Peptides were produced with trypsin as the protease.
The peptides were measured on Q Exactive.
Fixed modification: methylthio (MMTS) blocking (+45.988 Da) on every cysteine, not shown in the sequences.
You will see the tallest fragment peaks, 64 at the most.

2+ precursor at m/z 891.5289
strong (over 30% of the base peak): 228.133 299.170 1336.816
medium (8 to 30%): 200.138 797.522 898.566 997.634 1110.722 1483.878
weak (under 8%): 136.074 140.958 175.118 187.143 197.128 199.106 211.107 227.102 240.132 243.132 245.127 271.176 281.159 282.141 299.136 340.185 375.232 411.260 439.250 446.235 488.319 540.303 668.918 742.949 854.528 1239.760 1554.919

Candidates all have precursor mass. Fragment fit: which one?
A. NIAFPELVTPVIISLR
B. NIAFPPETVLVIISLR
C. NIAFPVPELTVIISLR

Pick A, NIAFPELVTPVIISLR. Compare the matched b and y ions: 15 for A, 11 for B and 11 for C.

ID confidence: 99%
Assignments: {"175.118": "y(1)", "197.128": "internal PV", "199.106": "internal TP", "200.138": "a(2)", "211.107": "b(2)-NH3", "227.102": "internal PE", "228.133": "b(2)", "243.132": "internal EL", "245.127": "internal FP", "271.176": "a(3)", "281.159": "b(3)-H2O", "282.141": "b(3)-NH3", "299.170": "b(3)", "340.185": "internal PEL", "375.232": "y(3)", "411.260": "internal LVTP", "439.250": "internal PELV", "446.235": "b(4)", "488.319": "y(4)", "540.303": "internal PELVT", "668.918": "y(12)²⁺", "797.522": "y(7)", "898.566": "y(8)", "997.634": "y(9)", "1110.722": "y(10)", "1239.760": "y(11)", "1336.816": "y(12)", "1483.878": "y(13)", "1554.919": "y(14)"}